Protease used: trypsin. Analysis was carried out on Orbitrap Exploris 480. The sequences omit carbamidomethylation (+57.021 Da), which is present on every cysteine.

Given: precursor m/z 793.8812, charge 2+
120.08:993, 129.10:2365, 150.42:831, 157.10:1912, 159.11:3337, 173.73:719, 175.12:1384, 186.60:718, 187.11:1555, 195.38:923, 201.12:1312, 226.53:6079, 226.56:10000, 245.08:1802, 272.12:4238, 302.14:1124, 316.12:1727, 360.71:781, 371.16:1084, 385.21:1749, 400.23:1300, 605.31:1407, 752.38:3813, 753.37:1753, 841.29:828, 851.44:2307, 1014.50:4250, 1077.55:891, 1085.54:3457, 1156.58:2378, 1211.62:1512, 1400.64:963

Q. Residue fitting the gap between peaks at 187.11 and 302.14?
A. For a gap of 115.03, the match is aspartate (D), with residue mass 115.03.

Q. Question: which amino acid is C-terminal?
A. It is arginine (R).

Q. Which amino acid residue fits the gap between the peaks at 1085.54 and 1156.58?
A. gap=71.04; residue=alanine (A); residue mass=71.04

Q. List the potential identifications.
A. SVDEAAYVFGLMER
Estimated confidence: 0.99

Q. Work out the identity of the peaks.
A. 1014.50 y8 | 272.12 int EAA | 752.38 y6 | 1085.54 y9 | 159.11 a2 | 1156.58 y10 | 851.44 y7 | 316.12 int DEA | 187.11 b2 | 605.31 y5 | 175.12 y1 | 302.14 b3 | 120.08 immonium F | 1400.64 y12

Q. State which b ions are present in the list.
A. b2 and b3.

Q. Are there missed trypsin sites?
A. No, none.